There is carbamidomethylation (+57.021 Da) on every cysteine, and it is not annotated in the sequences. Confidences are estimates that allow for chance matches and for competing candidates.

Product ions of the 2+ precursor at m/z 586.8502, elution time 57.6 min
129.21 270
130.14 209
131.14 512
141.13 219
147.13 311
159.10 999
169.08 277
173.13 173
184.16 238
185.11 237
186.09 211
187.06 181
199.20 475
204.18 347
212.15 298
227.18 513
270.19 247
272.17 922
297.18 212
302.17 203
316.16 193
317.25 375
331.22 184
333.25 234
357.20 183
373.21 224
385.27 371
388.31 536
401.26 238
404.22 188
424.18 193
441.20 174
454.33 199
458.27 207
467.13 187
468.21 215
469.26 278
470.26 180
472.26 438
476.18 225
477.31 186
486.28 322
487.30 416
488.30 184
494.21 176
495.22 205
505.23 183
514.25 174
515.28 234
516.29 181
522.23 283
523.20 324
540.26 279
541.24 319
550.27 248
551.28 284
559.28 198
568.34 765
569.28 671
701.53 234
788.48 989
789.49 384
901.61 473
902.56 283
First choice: SALLSDVVALGK [secure, 99%]
Modifications: none
Mass error: +3.9 ppm
Backbone bonds with an ion: 9 of 11
Protein match: Uncharacterized protein (Tb06.26G9.1160, Q586Y6)
Precursor neutral mass: 1171.686 Da
Stretches of unproven order: S1-A2, D6-V7
Marked peaks:
129.21 270 y1-H2O
130.14 209 unassigned
131.14 512 a2
141.13 219 b2-H2O
147.13 311 y1
159.10 999 b2
169.08 277 unassigned
173.13 173 unassigned
184.16 238 unassigned
185.11 237 unassigned
186.09 211 unassigned
187.06 181 unassigned
199.20 475 unassigned
204.18 347 y2
212.15 298 unassigned
227.18 513 unassigned
270.19 247 unassigned
272.17 922 b3
297.18 212 unassigned
302.17 203 unassigned
316.16 193 unassigned
317.25 375 y3
331.22 184 unassigned
333.25 234 unassigned
357.20 183 a4
373.21 224 unassigned
385.27 371 b4
388.31 536 y4
401.26 238 unassigned
404.22 188 unassigned
424.18 193 unassigned
441.20 174 unassigned
454.33 199 b5-H2O
458.27 207 unassigned
467.13 187 unassigned
468.21 215 unassigned
469.26 278 y5-H2O
470.26 180 unassigned
472.26 438 b5
476.18 225 unassigned
477.31 186 unassigned
486.28 322 unassigned
487.30 416 y5
488.30 184 y5 13C
494.21 176 unassigned
495.22 205 unassigned
505.23 183 unassigned
514.25 174 unassigned
515.28 234 unassigned
516.29 181 unassigned
522.23 283 unassigned
523.20 324 unassigned
540.26 279 unassigned
541.24 319 unassigned
550.27 248 unassigned
551.28 284 unassigned
559.28 198 unassigned
568.34 765 unassigned
569.28 671 unassigned
701.53 234 y7
788.48 989 y8
789.49 384 y8 13C
901.61 473 y9
902.56 283 y9 13C

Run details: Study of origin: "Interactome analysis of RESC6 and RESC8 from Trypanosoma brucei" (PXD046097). The biological material was derived from Trypanosoma brucei. Sample details: strain: procyclic form 29-13; material: mitochondrial extract; extract: streptavidin pulldown of biotinylated proteins; genotype: RESC8-TurboID, RESC14 RNAi. Protein cleavage by trypsin. The spectra come from Orbitrap Fusion Lumos, and fragmentation was by HCD. Expect fragment mass errors of up to 0.5 m/z.